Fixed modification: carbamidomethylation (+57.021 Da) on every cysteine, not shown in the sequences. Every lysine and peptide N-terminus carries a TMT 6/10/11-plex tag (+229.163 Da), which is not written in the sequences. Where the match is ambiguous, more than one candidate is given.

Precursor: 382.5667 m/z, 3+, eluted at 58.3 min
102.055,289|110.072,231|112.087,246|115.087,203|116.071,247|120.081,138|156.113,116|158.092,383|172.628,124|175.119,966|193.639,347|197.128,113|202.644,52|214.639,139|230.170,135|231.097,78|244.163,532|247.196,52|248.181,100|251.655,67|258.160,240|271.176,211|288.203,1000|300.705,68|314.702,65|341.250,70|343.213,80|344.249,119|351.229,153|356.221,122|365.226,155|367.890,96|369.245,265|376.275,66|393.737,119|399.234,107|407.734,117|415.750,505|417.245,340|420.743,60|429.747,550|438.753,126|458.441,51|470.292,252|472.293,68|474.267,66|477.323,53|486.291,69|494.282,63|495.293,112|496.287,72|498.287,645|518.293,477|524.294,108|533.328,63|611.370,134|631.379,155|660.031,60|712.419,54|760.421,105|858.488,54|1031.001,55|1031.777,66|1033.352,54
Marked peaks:
* 175.12 = y1 +R
* 288.20 = y2 +L
* 417.25 = y3 +E
* 518.29 = y4 +T
* 631.38 = y5 +L
* 760.42 = y6 +E
* 193.64 = b1(2+) +R
* 258.16 = b2(2+) +E
* 314.70 = b3(2+) +L
* 365.23 = b4(2+) +T
* 858.49 = b5 +E
* 429.75 = b5(2+)
* 486.29 = b6(2+) +L
* 158.09 = y1-NH3
* 271.18 = y2-NH3
* 399.23 = y3-H2O
* 498.29 = b2-NH3
* 611.37 = b3-NH3
* 712.42 = b4-NH3
* 356.22 = b4-H2O(2+)
* 420.74 = b5-H2O(2+)
* 231.10 = int. TE
* 102.06 = immonium E
* 112.09 = immonium R-NH3
* 230.17 = cleaved tag
Suggested sequence: RELTELR
Chance of being right: 99%
Chemical formula: C46[13C]4H89N14[15N]O15
Calculated mass: 1144.6767 Da
Precursor error: +1.4 ppm
Bonds covered: 6 of 6
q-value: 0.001

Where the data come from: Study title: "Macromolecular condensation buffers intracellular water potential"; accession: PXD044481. Source organism: Mus musculus. Sample details: material: primary lung fibroblasts; tmt channels: control, hypoosmotic, hyperosmotic, low temperature, high temperature (duplicates) mixed in one run. Digestion was done with trypsin. MS2 spectra: HCD, acquired on Q Exactive.